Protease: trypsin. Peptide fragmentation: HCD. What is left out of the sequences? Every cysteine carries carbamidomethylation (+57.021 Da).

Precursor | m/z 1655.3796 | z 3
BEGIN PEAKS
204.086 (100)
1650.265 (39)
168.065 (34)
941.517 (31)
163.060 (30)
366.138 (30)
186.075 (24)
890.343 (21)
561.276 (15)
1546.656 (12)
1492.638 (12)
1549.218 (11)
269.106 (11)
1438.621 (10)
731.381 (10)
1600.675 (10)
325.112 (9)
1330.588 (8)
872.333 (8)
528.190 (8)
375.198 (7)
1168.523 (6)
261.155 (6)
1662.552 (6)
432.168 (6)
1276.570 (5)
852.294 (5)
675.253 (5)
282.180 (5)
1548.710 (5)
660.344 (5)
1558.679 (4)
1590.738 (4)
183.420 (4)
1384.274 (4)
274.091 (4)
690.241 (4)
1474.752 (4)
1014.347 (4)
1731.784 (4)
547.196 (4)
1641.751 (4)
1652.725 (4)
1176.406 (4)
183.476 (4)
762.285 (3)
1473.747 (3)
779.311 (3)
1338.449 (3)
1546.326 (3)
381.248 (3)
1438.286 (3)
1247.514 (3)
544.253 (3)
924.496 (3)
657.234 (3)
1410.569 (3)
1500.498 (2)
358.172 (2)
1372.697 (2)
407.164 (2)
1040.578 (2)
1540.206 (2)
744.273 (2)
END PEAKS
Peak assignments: 261.155 y3 | 375.198 y4 | 561.276 y5 | 660.344 y6 | 731.381 y7 | 941.517 y9 | 1040.578 y10 | 1372.697 y13 | 1473.747 y14 | 269.106 b2 | 432.168 b3 | 547.196 b4 | 675.253 b5 | 762.285 b6 | 890.343 b7 | 1247.514 b10 | 1410.569 b11 | 358.172 y4-NH3 | 544.253 y5-NH3 | 924.496 y9-NH3 | 744.273 b6-H2O | 872.333 b7-H2O | 168.065 HexNAc-2H2O | 186.075 HexNAc-H2O | 204.086 HexNAc | 366.138 HexHexNAc | 528.190 Hex2HexNAc | 1548.710 Y0++ | 1650.265 Y1++ | 282.180 int. PIA | 381.248 int. VPIA | 1474.752 y14 isotope | 1549.218 Y0++ isotope
Sequence: MHYDQSQPPYYNVTAM[Oxidation]NVPIAVWNGGK plus an N-glycan near 1867 Da; its composition is open, taking the precursor as the M+1 isotope peak
Confidence in the match: highly likely, 90%
Other candidates: -